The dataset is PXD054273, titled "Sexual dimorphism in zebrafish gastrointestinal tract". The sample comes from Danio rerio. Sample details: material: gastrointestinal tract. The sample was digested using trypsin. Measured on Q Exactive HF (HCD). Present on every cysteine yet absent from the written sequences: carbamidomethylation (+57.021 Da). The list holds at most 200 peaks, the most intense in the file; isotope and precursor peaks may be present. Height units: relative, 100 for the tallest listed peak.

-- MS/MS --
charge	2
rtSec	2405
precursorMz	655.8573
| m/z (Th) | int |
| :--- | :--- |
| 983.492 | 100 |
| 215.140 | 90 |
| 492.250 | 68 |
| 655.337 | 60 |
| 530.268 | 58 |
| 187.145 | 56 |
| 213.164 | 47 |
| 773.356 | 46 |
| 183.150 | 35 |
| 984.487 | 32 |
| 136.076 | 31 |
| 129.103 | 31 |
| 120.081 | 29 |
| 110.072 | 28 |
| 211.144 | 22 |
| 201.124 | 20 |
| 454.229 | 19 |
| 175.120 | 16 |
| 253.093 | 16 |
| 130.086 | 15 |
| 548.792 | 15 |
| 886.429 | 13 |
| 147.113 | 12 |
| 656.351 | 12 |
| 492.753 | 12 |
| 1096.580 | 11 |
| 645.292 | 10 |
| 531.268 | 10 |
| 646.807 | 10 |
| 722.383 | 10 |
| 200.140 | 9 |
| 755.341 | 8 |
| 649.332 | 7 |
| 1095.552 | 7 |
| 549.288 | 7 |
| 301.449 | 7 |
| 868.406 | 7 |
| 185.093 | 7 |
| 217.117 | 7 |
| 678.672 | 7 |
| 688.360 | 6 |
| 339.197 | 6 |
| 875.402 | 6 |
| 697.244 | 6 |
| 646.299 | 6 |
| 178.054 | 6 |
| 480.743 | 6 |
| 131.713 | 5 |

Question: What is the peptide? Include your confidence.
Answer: TLLPIQDPSGNR
Match confidence: secure

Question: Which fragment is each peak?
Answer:
175.120: y1+
530.268: y5+
645.292: y6+
773.356: y7+
983.492: y9+
492.250: y9++
1096.580: y10+
548.792: y10++
215.140: b2+
755.341: y7-H2O+
187.145: a2+
183.150: int. LP-CO
185.093: int. PS
211.144: int. LP
454.229: int. PIQD
492.753: y9++ 13C
531.268: y5+ 13C
646.299: y6+ 13C
984.487: y9+ 13C

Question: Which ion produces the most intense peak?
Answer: At m/z 983.492: y9+, corresponding to the last 9 residues (PIQDPSGNR), charge 1+.

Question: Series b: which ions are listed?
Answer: b2.

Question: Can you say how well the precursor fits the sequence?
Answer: The calculated m/z equals 655.8568; accordingly, the error equals +0.8 ppm.

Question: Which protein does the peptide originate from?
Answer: Epiplakin isoform X1 (eppk1, A0AC58HX54), residues 432 to 443.